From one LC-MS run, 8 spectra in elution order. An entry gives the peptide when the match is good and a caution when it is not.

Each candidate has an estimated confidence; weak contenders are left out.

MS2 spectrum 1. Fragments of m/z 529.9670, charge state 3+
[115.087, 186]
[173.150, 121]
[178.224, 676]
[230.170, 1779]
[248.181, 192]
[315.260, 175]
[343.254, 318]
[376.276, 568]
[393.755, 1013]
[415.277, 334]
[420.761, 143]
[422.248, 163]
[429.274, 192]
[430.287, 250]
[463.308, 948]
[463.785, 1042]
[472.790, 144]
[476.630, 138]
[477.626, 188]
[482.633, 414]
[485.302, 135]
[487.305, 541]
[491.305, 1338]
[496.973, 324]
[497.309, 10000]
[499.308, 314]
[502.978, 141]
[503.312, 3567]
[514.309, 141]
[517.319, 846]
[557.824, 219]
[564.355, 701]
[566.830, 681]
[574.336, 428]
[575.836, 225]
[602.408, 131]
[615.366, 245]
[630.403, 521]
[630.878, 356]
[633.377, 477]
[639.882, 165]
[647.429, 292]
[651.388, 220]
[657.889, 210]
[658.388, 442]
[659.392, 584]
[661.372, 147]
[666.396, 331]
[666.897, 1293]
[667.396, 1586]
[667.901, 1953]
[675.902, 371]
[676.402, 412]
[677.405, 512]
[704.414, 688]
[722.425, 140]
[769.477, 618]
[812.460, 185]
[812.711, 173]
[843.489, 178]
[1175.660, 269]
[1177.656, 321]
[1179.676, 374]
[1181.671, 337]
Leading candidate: [TMT6plex]-LSSLRAS[Phospho]TSK[TMT6plex]
Match confidence: 98%
Matched peaks:
y1 376.276
y2 463.308
y3 564.355
b1 343.254
b2 430.287
b3 517.319
b4 630.403
b5(2+) 393.755
b6(2+) 429.274
y4-H3PO4 633.377
y5-H3PO4 704.414
y7-H3PO4(2+) 487.305
y9-H3PO4(2+) 574.336
b3-H2O 499.308
b5-NH3 769.477
b6-NH3(2+) 420.761
b7-H3PO4(2+) 463.785
b8-H3PO4(2+) 514.309
b9-H3PO4(2+) 557.824
a1 315.260
a4 602.408
precursor-H3PO4(3+) 497.309
intact tag 230.170

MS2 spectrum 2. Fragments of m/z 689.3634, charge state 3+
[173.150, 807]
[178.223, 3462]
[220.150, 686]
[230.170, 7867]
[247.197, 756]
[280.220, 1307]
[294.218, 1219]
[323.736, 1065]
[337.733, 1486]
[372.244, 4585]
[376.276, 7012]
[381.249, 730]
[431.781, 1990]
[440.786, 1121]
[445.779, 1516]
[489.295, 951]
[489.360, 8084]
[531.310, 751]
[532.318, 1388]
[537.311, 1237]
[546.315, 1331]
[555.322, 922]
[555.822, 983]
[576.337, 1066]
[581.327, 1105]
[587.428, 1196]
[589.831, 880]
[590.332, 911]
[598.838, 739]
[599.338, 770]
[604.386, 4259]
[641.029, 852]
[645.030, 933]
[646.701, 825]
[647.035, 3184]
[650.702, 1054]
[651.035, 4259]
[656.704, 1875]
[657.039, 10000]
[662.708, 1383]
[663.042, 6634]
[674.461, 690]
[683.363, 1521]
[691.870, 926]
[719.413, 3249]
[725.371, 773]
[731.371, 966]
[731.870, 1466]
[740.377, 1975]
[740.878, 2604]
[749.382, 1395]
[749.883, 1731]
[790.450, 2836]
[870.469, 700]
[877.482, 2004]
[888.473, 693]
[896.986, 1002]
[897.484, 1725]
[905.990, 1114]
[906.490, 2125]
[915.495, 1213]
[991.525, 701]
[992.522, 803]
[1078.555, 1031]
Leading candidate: [TMT6plex]-K[TMT6plex]SS[Phospho]FSNSADDIK[TMT6plex]
Match confidence: 98%
Matched peaks:
y1 376.276
y2 489.360
y3 604.386
y4 719.413
y5 790.450
y6 877.482
y7 991.525
y8 1078.555
b1 587.428
b1(2+) 294.218
b2 674.461
b2(2+) 337.733
b3-H3PO4(2+) 372.244
b4-H3PO4(2+) 445.779
b5-H3PO4(2+) 489.295
b6-H3PO4(2+) 546.315
b7-H3PO4(2+) 589.831
b10-H3PO4(2+) 740.377
precursor-H3PO4(3+) 656.704
precursor-H2O(3+) 683.363
intact tag 230.170
b7-H3PO4(2+) isotope 590.332
b10-H3PO4(2+) isotope 740.878
y7 isotope 992.522

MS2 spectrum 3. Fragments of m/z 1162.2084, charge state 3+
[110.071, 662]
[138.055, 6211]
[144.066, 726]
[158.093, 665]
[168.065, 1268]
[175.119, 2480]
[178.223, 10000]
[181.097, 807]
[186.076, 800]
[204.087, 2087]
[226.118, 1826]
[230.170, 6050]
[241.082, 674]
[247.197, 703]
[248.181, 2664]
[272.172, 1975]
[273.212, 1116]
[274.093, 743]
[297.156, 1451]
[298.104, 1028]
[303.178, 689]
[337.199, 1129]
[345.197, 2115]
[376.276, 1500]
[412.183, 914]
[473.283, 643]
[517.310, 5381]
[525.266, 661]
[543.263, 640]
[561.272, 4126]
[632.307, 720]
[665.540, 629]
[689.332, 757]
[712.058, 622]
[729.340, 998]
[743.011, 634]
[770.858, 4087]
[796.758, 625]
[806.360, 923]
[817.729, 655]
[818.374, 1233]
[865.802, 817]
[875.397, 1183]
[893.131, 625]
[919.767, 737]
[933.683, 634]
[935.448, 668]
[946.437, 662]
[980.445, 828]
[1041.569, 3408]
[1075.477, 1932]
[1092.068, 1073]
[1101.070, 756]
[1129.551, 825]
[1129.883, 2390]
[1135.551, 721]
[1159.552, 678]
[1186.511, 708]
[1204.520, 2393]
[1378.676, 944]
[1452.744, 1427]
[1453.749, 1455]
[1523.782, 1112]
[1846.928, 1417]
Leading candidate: [TMT6plex]-DTDAGEGAEEPRT[Phospho]PPEAPQGEPQALDTLQR
Match confidence: 99%
Matched peaks:
y1 175.119
y2 303.178
y4 517.310
y9 1041.569
y13 1452.744
y14 1523.782
y17 1846.928
b1 345.197
b3 561.272
b4 632.307
b5 689.332
b6 818.374
b7 875.397
b8 946.437
b9 1075.477
b10 1204.520
b12(2+) 729.340
y1-NH3 158.093
y20-H3PO4(2+) 1092.068
b3-H2O 543.263
b10-H2O 1186.511
b13-H3PO4(2+) 770.858
precursor-H3PO4(3+) 1129.551
APQ internal 297.156
PQGE internal 412.183
PQALD internal 525.266
intact tag 230.170
precursor-H3PO4(3+) isotope 1129.883
y13 isotope 1453.749

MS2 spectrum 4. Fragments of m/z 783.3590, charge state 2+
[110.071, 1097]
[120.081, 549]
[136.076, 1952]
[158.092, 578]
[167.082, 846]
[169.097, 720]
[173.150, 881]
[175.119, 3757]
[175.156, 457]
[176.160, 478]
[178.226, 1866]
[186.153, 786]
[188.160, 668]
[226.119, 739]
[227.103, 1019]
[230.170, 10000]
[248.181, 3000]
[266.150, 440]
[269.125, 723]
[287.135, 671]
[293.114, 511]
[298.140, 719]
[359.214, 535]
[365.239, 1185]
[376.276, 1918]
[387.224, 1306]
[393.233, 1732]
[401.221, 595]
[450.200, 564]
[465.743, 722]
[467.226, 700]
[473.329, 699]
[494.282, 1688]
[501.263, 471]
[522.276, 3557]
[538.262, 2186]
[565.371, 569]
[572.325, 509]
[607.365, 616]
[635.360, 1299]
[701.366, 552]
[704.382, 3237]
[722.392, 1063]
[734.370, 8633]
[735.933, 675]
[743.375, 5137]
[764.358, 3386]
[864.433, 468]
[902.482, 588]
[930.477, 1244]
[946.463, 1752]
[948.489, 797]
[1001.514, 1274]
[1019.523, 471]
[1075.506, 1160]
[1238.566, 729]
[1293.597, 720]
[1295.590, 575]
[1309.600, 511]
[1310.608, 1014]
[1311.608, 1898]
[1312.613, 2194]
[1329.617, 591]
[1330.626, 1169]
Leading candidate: [TMT6plex]-YEIS[Phospho]PEAYER
Match confidence: 99%
Matched peaks:
y1 175.119
y3 467.226
y4 538.262
y6 764.358
b1 393.233
b2 522.276
b3 635.360
y1-NH3 158.092
y2-NH3 287.135
y3-NH3 450.200
y8-H3PO4 946.463
y9-H3PO4 1075.506
b4-H3PO4 704.382
b6-H3PO4 930.477
b7-H3PO4 1001.514
a1 365.239
a2 494.282
a3 607.365
precursor-H3PO4(2+) 734.370
PE internal 227.103
YE internal 293.114
PEA internal 298.140
Y immonium 136.076
intact tag 230.170

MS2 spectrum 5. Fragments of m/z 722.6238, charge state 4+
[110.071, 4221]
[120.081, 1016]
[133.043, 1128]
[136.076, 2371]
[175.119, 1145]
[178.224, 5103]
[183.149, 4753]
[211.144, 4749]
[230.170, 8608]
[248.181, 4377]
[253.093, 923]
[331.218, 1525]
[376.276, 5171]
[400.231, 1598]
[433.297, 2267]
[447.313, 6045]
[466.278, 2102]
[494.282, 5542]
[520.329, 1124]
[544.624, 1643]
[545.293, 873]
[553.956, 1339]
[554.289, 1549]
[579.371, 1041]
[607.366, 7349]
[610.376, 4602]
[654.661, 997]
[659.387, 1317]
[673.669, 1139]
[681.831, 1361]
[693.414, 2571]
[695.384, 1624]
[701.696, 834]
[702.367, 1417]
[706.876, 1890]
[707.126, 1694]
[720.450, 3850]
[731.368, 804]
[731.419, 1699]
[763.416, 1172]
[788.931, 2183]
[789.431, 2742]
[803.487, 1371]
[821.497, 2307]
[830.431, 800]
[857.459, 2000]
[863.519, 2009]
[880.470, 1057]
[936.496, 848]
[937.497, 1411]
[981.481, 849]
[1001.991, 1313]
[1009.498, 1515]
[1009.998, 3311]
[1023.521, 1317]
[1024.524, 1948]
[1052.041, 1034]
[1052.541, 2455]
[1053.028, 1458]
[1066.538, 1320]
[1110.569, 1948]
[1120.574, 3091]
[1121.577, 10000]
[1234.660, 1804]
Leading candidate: [TMT6plex]-TYILTC[Carbamidomethyl]EHDVLRDDGIM[Oxidation]YAK[TMT6plex]
Match confidence: 99%
Matched peaks:
y1 376.276
y2 447.313
y3 610.376
y11(2+) 763.416
b1 331.218
b2 494.282
b3 607.366
b4 720.450
b5 821.497
b7 1110.569
b9(2+) 681.831
b10(2+) 731.368
b15(2+) 1009.498
y4-CH4SO 693.414
y6-CH4SO 863.519
y7-H2O 1024.524
y11-CH4SO(2+) 731.419
b5-H2O 803.487
a3 579.371
H immonium 110.071
C(cam) immonium 133.043
Y immonium 136.076
intact tag 230.170
b15(2+) isotope 1009.998

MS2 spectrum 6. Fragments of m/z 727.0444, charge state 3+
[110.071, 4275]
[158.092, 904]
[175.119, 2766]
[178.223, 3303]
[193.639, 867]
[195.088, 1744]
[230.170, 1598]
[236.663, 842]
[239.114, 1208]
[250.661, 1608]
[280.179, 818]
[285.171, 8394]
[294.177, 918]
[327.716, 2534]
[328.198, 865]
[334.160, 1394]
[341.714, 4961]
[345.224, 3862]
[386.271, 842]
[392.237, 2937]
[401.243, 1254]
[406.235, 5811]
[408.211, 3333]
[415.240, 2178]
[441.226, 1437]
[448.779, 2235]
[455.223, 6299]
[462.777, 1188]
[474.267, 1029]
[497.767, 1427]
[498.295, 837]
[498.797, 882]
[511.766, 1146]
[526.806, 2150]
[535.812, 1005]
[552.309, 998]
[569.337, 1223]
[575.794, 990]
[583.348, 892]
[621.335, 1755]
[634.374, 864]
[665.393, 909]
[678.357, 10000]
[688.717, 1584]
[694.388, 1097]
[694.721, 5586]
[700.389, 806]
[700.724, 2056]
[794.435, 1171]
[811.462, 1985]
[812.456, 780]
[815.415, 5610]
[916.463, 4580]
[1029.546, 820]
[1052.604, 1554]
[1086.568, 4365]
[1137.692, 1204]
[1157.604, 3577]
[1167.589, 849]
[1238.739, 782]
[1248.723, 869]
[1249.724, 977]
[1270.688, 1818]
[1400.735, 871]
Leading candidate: [TMT6plex]-RNS[Phospho]IEIAGLTHGFEGLR
Match confidence: 99%
Matched peaks:
y1 175.119
y3 345.224
y4 474.267
y5 621.335
y6 678.357
y7 815.415
y7(2+) 408.211
y8 916.463
y9 1029.546
y10 1086.568
y11 1157.604
y12 1270.688
b1 386.271
b1(2+) 193.639
b2(2+) 250.661
b3(2+) 334.160
b5(2+) 455.223
b6(2+) 511.766
b8(2+) 575.794
y1-NH3 158.092
y3-NH3 328.198
b3-H3PO4 569.337
b3-H3PO4(2+) 285.171
b4-H3PO4(2+) 341.714
b5-H3PO4 811.462
b5-H3PO4(2+) 406.235
b6-H3PO4(2+) 462.777
b7-H3PO4(2+) 498.295
b8-H3PO4 1052.604
b8-H3PO4(2+) 526.806
b9-H3PO4(2+) 583.348
precursor-H3PO4(3+) 694.388
HG internal 195.088
TH internal 239.114
H immonium 110.071
intact tag 230.170
b7-H3PO4(2+) isotope 498.797

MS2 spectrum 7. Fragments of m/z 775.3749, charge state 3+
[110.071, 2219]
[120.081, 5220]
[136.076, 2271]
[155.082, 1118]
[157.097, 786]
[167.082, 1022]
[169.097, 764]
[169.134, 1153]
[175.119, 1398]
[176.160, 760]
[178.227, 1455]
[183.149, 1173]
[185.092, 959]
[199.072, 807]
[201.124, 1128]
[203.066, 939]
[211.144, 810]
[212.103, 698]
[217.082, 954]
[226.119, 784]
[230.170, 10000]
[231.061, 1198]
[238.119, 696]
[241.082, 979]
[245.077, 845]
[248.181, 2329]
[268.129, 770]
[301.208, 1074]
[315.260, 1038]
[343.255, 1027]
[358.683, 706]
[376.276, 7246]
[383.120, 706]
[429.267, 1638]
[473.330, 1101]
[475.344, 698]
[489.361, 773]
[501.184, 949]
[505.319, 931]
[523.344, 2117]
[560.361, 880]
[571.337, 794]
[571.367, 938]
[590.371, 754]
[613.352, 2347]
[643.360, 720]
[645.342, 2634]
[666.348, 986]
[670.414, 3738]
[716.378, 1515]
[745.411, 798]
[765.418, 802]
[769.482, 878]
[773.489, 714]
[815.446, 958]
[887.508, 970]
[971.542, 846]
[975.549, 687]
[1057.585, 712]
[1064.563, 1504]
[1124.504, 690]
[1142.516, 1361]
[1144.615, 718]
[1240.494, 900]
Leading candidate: [TMT6plex]-AQPSS[Phospho]SEDELDSVFFK[TMT6plex]
Match confidence: 60%
Other candidates: [TMT6plex]-AQPSSS[Phospho]EDELDSVFFK[TMT6plex], 35%
Matched peaks, assuming the first:
y1 376.276
y2 523.344
y3 670.414
y4 769.482
y6 971.542
b1 301.208
b2 429.267
b4 613.352
b9 1240.494
b9-H3PO4 1142.516
F immonium 120.081
intact tag 230.170

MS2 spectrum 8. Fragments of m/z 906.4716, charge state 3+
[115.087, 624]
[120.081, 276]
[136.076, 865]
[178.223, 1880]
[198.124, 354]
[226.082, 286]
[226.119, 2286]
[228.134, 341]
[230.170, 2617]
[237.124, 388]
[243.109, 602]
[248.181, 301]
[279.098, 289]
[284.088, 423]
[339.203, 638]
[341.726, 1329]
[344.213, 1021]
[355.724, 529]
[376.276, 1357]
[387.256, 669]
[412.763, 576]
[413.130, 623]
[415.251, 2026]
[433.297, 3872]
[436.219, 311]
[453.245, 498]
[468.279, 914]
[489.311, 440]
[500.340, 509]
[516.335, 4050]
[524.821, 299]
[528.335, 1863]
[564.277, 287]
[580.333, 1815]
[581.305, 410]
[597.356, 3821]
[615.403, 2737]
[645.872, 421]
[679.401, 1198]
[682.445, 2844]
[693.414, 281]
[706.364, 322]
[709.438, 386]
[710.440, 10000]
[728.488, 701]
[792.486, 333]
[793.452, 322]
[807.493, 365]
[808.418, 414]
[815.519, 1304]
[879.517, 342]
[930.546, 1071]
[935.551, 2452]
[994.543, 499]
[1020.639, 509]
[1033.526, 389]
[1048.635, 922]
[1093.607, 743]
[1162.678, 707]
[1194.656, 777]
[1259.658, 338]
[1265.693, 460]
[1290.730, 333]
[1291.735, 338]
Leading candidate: [TMT6plex]-NAIS[Phospho]LPQLNQATYDSLVM[Oxidation]GK[TMT6plex]
Match confidence: 99%
Matched peaks:
y1 376.276
y2 433.297
y3 580.333
y4 679.401
y5 792.486
y6 879.517
y7 994.543
b1 344.213
b2 415.251
b3 528.335
b5 808.418
b7 1033.526
y3-CH4SO 516.335
y4-CH4SO 615.403
y5-CH4SO 728.488
y6-CH4SO 815.519
y7-CH4SO 930.546
y8-CH4SO 1093.607
y9-CH4SO 1194.656
y10-CH4SO 1265.693
b4-H3PO4 597.356
b5-H3PO4 710.440
b6-H3PO4 807.493
b7-H3PO4 935.551
b8-H3PO4 1048.635
b9-H3PO4 1162.678
b10-H3PO4 1290.730
a2 387.256
a3 500.340
PQ-CO internal 198.124
PQ internal 226.119
LN internal 228.134
NQ internal 243.109
YD internal 279.098
LPQ internal 339.203
PQLN internal 453.245
PQLNQ internal 581.305
Y immonium 136.076
intact tag 230.170
b10-H3PO4 isotope 1291.735

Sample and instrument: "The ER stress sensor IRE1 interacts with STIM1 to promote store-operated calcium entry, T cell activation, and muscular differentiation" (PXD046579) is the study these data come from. Derived from Mus musculus. Phosphoproteomic comparison of IRE1 knockout mouse embryonic fibroblasts with knockout cells re-expressing HA-tagged IRE1, grown in 25 mM glucose medium. Biological replicates of both genotypes were TMT-labelled, pooled and analysed in a single multiplexed run after phosphopeptide enrichment. Digestion was done with trypsin. Note that the data were acquired on Orbitrap Fusion Lumos with HCD fragmentation.